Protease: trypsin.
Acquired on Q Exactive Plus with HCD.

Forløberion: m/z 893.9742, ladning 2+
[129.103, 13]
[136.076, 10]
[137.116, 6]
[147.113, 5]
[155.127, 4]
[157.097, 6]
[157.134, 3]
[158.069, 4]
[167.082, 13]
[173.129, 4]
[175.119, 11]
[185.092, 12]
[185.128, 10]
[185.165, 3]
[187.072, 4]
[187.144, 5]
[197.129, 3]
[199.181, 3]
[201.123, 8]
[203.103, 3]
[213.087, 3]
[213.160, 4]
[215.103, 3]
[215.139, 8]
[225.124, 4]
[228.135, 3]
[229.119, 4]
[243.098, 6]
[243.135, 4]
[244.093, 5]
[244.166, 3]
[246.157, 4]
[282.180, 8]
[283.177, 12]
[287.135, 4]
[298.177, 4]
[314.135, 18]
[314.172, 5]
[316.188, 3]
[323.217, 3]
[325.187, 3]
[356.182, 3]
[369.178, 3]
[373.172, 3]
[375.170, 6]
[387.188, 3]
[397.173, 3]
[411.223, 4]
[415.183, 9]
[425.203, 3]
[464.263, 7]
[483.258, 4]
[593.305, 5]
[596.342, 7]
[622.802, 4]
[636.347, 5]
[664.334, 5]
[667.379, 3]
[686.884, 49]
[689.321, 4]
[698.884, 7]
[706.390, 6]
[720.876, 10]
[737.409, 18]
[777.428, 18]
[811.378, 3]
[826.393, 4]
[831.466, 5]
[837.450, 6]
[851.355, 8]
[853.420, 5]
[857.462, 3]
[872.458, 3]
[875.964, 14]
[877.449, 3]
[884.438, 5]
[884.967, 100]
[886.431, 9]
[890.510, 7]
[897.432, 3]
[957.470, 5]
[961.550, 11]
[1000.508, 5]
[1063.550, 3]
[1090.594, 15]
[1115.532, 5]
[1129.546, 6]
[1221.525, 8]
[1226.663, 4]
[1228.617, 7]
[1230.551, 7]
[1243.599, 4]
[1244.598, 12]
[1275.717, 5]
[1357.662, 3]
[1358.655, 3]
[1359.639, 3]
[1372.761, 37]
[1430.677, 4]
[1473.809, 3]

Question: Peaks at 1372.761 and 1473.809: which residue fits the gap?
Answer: The gap comes to 101.048. The residue that fits is threonine (T), residue mass 101.048.

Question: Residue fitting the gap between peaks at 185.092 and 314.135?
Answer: The match is glutamate (E): gap 129.043, residue mass 129.043.

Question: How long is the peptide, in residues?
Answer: 17 residues.

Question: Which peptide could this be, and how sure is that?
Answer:
1. (ac)-AAETPGKEAIAIEAFAR	strong

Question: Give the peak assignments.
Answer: 175.119: y1; 246.157: y2; 464.263: y4; 593.305: y5; 706.390: y6; 777.428: y7; 890.510: y8; 961.550: y9; 1090.594: y10; 1275.717: y12; 1372.761: y13; 686.884: y13(2+); 1473.809: y14; 737.409: y14(2+); 837.450: y16(2+); 185.092: b2; 314.135: b3; 415.183: b4; 826.393: b8; 897.432: b9; 167.082: b2-18; 397.173: b4-18; 1063.550: b11-18; 157.097: a2; 387.188: a4; 884.967: precursor-18(2+); 157.134: internal AI-28; 185.128: internal AI; 215.139: internal IE-28; 225.124: internal IE-18; 243.135: internal IE; 283.177: internal PGK; 314.172: internal EAI; 483.258: internal PGKEA; 596.342: internal PGKEAI

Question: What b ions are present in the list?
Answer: b2, b3, b4, b8 and b9.

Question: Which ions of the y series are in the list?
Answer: y1, y2, y4, y5, y6, y7, y8, y9, y10, y12, y13, y14 and y16.

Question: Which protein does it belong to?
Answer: T-complex protein 1 subunit beta (CCT2, Q9W392), residues 425 to 441.

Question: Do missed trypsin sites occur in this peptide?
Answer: Yes, 1; the enzyme did not cut after K7.